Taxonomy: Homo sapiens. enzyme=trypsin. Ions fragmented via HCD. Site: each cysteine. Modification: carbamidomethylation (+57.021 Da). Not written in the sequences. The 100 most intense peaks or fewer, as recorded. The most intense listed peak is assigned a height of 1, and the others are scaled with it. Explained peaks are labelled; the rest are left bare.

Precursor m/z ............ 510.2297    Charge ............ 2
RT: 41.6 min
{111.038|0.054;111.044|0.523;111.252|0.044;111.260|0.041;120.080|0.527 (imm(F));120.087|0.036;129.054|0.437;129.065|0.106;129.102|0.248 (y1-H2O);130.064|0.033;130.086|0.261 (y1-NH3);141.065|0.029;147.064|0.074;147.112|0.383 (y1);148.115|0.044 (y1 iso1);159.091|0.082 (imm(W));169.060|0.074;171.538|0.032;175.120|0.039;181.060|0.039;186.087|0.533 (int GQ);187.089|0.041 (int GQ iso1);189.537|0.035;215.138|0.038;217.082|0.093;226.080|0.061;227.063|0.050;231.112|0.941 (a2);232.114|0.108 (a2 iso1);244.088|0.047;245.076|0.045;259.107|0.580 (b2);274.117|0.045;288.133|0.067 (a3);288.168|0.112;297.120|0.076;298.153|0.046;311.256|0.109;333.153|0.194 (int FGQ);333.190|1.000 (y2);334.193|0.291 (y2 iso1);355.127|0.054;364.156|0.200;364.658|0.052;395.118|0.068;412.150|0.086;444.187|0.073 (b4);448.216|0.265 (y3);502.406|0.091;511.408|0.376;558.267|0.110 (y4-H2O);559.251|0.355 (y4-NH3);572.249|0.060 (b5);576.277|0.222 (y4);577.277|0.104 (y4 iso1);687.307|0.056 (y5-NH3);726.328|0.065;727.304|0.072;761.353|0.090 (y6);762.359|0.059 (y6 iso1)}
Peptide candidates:
1. [Gln->pyro-Glu]-QFGQQDWK, 0.99
Formula: C47H62N12O14 | Theoretical neutral mass: 1018.4508 Da | Mass error: -5.9 ppm | Protein match: Myb-related protein B (MYBL2, P10244) | Order taken from the database: Q1-F2, G3-Q4